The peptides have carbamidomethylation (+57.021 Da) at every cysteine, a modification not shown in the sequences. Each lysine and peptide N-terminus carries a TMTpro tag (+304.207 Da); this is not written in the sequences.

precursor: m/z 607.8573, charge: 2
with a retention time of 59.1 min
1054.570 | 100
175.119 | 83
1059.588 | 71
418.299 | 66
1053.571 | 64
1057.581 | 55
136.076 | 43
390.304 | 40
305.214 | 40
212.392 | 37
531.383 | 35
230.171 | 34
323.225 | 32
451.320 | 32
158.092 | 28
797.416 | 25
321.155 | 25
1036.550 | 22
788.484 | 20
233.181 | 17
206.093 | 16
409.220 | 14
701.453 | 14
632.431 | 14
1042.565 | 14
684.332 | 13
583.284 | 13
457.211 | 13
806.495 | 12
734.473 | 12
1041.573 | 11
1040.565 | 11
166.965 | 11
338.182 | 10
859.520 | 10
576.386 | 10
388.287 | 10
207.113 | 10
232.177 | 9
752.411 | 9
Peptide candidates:
1. LLTSSAYR | near certain
Molecular formula: C48[13C]7H92N12[15N]2O16
Theoretical neutral mass: 1213.6991 Da
Bond coverage: 6 of 7
Protein match: ARF GTPase-activating protein GIT2 (Git2, Q9JLQ2)
Position in protein: 651-658
Organism: Mus musculus
Observed mass: 1213.700 Da
Matched peaks: 175.119 -> y1+, 338.182 -> y2+, 409.220 -> y3+, 583.284 -> y5+, 684.332 -> y6+, 797.416 -> y7+, 418.299 -> b1+, 531.383 -> b2+, 632.431 -> b3+, 806.495 -> b5+, 158.092 -> y1-NH3+, 321.155 -> y2-NH3+, 701.453 -> b4-H2O+, 788.484 -> b5-H2O+, 859.520 -> b6-H2O+, 390.304 -> a1+, 136.076 -> Imm-Y, 305.214 -> intact tag

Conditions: Species of origin: Mus musculus. Sample conditions: run type: fraction series; material: leukemia cells from xenograft; health: CRLF2-rearranged Ph-like B-cell acute lymphoblastic leukemia; treatment: ruxolitinib in vivo; extract: TiO2 phosphopeptide enrichment; mixed channels: ruxolitinib 0, 3, 7, 28, 56 days in two xenograft models; fraction: 20. The protease here was trypsin. Mass spectrometer Q Exactive HF, fragmentation HCD.